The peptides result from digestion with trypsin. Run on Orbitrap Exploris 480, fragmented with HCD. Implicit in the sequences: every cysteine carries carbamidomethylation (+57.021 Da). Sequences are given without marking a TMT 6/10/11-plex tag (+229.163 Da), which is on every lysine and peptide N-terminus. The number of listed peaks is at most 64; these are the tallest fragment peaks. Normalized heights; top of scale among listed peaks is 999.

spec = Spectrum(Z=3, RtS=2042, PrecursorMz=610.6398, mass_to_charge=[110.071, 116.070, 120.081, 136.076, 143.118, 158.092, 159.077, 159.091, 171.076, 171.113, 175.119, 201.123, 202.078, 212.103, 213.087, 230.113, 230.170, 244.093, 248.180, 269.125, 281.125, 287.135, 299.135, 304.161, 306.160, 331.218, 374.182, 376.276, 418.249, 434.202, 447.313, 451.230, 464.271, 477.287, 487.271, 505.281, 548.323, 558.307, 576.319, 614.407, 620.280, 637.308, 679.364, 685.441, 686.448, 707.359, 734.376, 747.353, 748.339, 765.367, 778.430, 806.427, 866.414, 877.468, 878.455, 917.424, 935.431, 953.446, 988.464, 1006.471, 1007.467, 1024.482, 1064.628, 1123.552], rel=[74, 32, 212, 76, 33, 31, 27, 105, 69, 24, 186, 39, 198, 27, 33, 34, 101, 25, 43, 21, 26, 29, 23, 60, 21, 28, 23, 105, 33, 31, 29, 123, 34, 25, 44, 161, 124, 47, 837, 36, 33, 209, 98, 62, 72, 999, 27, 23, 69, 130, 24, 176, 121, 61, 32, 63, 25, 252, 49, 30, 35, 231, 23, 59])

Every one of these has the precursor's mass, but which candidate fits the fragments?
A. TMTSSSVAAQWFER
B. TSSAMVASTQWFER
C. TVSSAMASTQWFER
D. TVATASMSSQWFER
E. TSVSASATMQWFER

The peptide is TSSAMVASTQWFER (B). Count of matched b and y ions: 6 for A, 16 for B, 11 for C, 6 for D and 7 for E.

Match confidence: very strong
Ions assigned:
175.119 y1
304.161 y2
451.230 y3
637.308 y4
765.367 y5
866.414 y6
953.446 y7
1024.482 y8
1123.552 y9
331.218 b1
418.249 b2
505.281 b3
576.319 b4
707.359 b5
806.427 b6
877.468 b7
158.092 y1-NH3
287.135 y2-NH3
434.202 y3-NH3
620.280 y4-NH3
747.353 y5-H2O
748.339 y5-NH3
374.182 y5-H2O 2+
935.431 y7-H2O
1006.471 y8-H2O
487.271 b3-H2O
558.307 b4-H2O
477.287 a3
548.323 a4
679.364 a5
778.430 a6
143.118 int. VA-CO
159.077 int. SA
171.113 int. VA
212.103 int. TQ-H2O
230.113 int. TQ
120.081 immonium F
159.091 immonium W
230.170 tag ion
1007.467 y8-H2O M+1